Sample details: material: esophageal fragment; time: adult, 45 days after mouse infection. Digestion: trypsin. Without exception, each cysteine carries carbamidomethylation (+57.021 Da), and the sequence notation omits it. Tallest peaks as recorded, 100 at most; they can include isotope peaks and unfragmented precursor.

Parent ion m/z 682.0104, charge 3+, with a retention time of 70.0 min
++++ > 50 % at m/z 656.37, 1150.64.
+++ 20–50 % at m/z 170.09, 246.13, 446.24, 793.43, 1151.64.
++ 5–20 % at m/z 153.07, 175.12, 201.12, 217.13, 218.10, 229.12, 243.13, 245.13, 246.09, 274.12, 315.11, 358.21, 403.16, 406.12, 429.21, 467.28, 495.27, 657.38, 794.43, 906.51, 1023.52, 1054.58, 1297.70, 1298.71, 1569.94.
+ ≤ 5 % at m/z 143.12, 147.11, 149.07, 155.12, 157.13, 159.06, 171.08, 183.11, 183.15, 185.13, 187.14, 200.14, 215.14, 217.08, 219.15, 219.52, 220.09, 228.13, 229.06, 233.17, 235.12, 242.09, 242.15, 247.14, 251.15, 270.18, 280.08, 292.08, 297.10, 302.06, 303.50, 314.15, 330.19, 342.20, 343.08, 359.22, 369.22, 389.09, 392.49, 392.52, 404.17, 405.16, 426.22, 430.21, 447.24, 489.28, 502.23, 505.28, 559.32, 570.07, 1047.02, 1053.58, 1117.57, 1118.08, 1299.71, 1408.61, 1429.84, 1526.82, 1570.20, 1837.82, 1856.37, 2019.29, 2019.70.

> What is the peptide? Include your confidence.
NMCIEVFPFLHPIPSSR 0.99

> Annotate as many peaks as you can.
y(1)	175.12
y(4)	446.24
y(5)	559.32
y(6)	656.37
y(7)	793.43
y(8)	906.51
y(9)	1053.58
y(10)	1150.64
y(11)	1297.70
b(2)	246.09
b(3)	406.12
y(4)-NH3	429.21
b(2)-NH3	229.06
b(3)-NH3	389.09
a(2)	218.10
internal-EV-CO	201.12
internal-IE-CO	215.14
internal-FP-CO	217.13
internal-VF-CO	219.15
internal-EV	229.12
internal-HP	235.12
internal-IE	243.13
internal-FP	245.13
internal-CI-CO	246.13
internal-VF	247.14
internal-LH	251.15
internal-CI	274.12
internal-MC	292.08
internal-IEV	342.20
internal-PFL	358.21
internal-CIE	403.16
internal-MCI	405.16
internal-PFLH	495.27
internal-CIEV	502.23
internal-FPFL	505.28
internal-PFL 13C	359.22
internal-CIE 13C	404.17
y(4)-NH3 13C	430.21
y(4) 13C	447.24
y(6) 13C	657.38
y(7) 13C	794.43
y(10) 13C	1151.64